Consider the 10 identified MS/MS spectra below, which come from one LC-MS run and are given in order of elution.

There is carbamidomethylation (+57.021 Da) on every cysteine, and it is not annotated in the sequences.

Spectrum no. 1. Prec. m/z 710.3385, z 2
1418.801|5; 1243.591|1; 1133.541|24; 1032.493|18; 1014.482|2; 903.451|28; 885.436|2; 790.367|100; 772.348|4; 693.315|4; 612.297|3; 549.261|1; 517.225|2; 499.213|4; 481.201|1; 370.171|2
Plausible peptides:
1) ASQTELPGSGTESR - 90%
PTMs: none
Formula: C56H94N18O25
Theoretical neutral mass: 1418.6638 Da
Precursor error: -0.9 ppm
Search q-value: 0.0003
Matched peaks: 370.171: b4-H2O, 499.213: b5-H2O, 517.225: b5, 549.261: y5, 612.297: b6-H2O, 693.315: y7, 790.367: y8, 885.436: y9-H2O, 903.451: y9, 1014.482: y10-H2O, 1032.493: y10, 1133.541: y11, 1243.591: y12-H2O

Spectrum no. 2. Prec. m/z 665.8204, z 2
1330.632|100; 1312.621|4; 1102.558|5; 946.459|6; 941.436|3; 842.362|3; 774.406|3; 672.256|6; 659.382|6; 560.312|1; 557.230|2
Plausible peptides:
1) [+42.0106]-ADRGDDVAVGASR - 99%
PTMs: acetylation on the N-terminus
Formula: C52H87N19O22
Theoretical neutral mass: 1329.6273 Da
Precursor error: -0.8 ppm
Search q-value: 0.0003
Matched peaks: 557.230: b5, 560.312: y6, 659.382: y7, 672.256: b6, 774.406: y8, 842.362: b8, 941.436: b9, 946.459: y10, 1102.558: y11, 1330.632: prec

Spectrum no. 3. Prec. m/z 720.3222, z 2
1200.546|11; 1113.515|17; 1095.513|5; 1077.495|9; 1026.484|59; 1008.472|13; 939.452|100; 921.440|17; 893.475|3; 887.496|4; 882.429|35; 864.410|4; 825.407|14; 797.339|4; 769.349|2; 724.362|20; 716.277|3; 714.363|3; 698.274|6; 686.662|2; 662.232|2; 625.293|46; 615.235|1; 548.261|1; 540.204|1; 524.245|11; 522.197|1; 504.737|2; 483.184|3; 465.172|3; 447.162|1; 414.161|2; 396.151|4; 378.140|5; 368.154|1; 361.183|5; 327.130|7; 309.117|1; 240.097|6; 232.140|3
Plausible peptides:
1) [-17.0265]-QQSSSGGTVTYEGR - 99%
PTMs: cyclisation to pyroglutamate on the N-terminus
Formula: C58H90N18O25
Theoretical neutral mass: 1438.6325 Da
Precursor error: -1.8 ppm
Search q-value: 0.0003
Matched peaks: 232.140: y2, 240.097: b2, 309.117: b3-H2O, 327.130: b3, 361.183: y3, 396.151: b4-H2O, 414.161: b4, 483.184: b5-H2O, 504.737: y10-H2O++, 524.245: y4, 540.204: b6-H2O, 548.261: y11-H2O++, 615.235: b7, 625.293: y5, 698.274: b8-H2O, 716.277: b8, 724.362: y6, 797.339: b9-H2O, 825.407: y7, 882.429: y8, 921.440: y9-H2O, 939.452: y9, 1008.472: y10-H2O, 1026.484: y10, 1095.513: y11-H2O, 1113.515: y11, 1200.546: y12

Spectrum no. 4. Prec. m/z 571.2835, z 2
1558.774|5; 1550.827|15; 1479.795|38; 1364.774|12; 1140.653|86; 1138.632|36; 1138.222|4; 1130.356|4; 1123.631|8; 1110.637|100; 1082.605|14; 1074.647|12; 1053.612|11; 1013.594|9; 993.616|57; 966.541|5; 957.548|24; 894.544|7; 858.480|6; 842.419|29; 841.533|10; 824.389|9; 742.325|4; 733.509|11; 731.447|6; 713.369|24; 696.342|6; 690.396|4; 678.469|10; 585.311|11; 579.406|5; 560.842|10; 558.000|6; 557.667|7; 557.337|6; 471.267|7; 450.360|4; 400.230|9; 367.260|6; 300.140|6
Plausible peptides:
1) [+42.0106]-GSLEQNAPAGR - 99%
PTMs: acetylation on the N-terminus
Formula: C46H76N16O18
Theoretical neutral mass: 1140.5523 Da
Precursor error: +0.1 ppm
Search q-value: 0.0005
Matched peaks: 400.230: y4, 471.267: y5, 585.311: y6, 696.342: y7-NH3, 713.369: y7, 842.419: y8

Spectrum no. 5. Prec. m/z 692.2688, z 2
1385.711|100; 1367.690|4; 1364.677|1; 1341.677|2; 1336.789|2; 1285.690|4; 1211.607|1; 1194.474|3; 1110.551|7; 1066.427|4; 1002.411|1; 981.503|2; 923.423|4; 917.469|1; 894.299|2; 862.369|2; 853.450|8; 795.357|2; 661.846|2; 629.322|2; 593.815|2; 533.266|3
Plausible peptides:
1) [+42.0106]-M[+15.9949]QGM[+15.9949]DDAAWER - 90%
PTMs: acetylation on the N-terminus, oxidation on M1 and oxidation on M4
Formula: C55H82N16O22S2
Theoretical neutral mass: 1382.5231 Da
Precursor error: -0.0 ppm
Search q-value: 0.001
Matched peaks: 862.369: y7, 894.299: b8, 1066.427: y9, 1194.474: y10

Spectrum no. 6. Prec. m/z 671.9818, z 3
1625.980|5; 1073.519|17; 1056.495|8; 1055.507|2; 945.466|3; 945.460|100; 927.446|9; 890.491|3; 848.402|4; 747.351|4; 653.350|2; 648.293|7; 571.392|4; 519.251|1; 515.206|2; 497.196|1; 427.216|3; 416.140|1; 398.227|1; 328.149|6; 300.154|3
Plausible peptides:
1) [+42.0106]-ADVVDGAGDVQPTVEQESR - 90%
PTMs: acetylation on the N-terminus
Formula: C82H132N24O35
Theoretical neutral mass: 2012.9287 Da
Precursor error: -2.5 ppm
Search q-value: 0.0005
Matched peaks: 300.154: a3, 328.149: b3, 427.216: b4, 519.251: y4, 648.293: y5, 747.351: y6, 848.402: y7, 927.446: y8-H2O, 945.466: y8, 1055.507: y9-H2O, 1056.495: y9-NH3, 1073.519: y9

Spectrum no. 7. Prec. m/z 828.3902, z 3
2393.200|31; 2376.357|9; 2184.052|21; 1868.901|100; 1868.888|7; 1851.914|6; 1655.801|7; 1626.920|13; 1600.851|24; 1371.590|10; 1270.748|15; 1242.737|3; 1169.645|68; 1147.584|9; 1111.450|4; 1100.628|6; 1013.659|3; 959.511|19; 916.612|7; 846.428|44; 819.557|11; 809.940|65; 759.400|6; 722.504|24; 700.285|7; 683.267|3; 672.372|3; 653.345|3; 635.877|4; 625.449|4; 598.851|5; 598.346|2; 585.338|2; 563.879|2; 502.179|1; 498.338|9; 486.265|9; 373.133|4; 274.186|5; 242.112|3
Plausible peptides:
1) [+42.0106]-AGAEDEPSGESNQPLISSSVPDVR - 90%
PTMs: acetylation on the N-terminus
Formula: C102H163N29O43
Theoretical neutral mass: 2482.1460 Da
Precursor error: +1.1 ppm
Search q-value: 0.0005
Matched peaks: 242.112: b3, 274.186: y2, 373.133: int. GAED, 486.265: y4, 585.338: y5, 759.400: y7, 846.428: y8, 959.511: y9, 1169.645: y11, 1851.914: y18-NH3

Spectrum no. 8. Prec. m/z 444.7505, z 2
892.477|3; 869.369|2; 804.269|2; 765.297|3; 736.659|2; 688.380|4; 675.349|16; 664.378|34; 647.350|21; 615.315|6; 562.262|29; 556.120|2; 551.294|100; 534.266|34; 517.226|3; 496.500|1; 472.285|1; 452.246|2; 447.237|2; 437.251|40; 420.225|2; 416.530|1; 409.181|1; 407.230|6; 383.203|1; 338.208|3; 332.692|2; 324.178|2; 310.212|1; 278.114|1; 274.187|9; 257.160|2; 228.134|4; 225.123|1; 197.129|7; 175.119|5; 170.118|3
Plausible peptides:
1) [-17.0265]-QLLNYVR - 99%
PTMs: cyclisation to pyroglutamate on the N-terminus
Formula: C41H65N11O11
Theoretical neutral mass: 887.4865 Da
Precursor error: -0.1 ppm
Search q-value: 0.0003
Matched peaks: 175.119: y1, 197.129: a2, 225.123: b2, 228.134: int. LN, 257.160: y2-NH3, 274.187: y2, 278.114: int. NY, 310.212: a3, 324.178: y5-NH3++, 332.692: y5++, 338.208: b3, 420.225: y3-NH3, 437.251: y3, 452.246: b4, 534.266: y4-NH3, 551.294: y4, 615.315: b5, 647.350: y5-NH3, 664.378: y5

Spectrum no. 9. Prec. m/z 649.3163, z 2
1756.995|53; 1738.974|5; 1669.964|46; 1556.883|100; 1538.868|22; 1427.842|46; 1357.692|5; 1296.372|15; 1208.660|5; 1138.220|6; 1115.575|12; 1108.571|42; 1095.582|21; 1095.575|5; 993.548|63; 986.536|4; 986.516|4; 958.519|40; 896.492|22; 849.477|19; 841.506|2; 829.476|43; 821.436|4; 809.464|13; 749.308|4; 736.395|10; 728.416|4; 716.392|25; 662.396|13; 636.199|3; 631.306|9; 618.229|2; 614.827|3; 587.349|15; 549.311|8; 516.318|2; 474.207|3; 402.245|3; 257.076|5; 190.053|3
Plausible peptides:
1) [+42.0106]-M[+15.9949]DPSFLFAGVR - 99%
PTMs: acetylation on the N-terminus and oxidation on M1
Formula: C59H88N14O17S
Theoretical neutral mass: 1296.6173 Da
Precursor error: +0.6 ppm
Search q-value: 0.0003
Matched peaks: 190.053: b1, 402.245: y4, 549.311: y5, 662.396: y6, 749.308: b6, 809.464: y7, 896.492: y8, 993.548: y9, 1108.571: y10

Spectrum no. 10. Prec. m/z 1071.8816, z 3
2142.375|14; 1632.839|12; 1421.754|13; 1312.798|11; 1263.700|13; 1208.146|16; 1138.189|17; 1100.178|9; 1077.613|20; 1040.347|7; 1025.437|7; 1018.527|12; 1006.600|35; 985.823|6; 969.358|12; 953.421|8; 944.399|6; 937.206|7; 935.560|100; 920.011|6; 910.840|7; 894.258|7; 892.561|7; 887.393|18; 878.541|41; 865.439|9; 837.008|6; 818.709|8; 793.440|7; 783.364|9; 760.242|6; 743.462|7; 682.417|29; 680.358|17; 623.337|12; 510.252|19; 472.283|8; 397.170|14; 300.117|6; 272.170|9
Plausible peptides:
1) [+42.0106]-ADAPLLGLQGGDDVLDEASADAAAGPVPITVPR - 90%
PTMs: acetylation on the N-terminus
Formula: C139H225N37O50
Theoretical neutral mass: 3212.6201 Da
Precursor error: +0.9 ppm
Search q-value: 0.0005
Matched peaks: 272.170: y2, 300.117: b3, 397.170: b4, 472.283: y4, 510.252: b5, 623.337: b6, 680.358: b7, 682.417: y6, 793.440: b8, 878.541: y8, 935.560: y9, 1006.600: y10, 1263.700: y13, 1421.754: y15

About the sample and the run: The sample was prepared from Physcomitrium patens. Proteolysis was carried out with trypsin. These spectra were measured on LTQ Orbitrap Velos.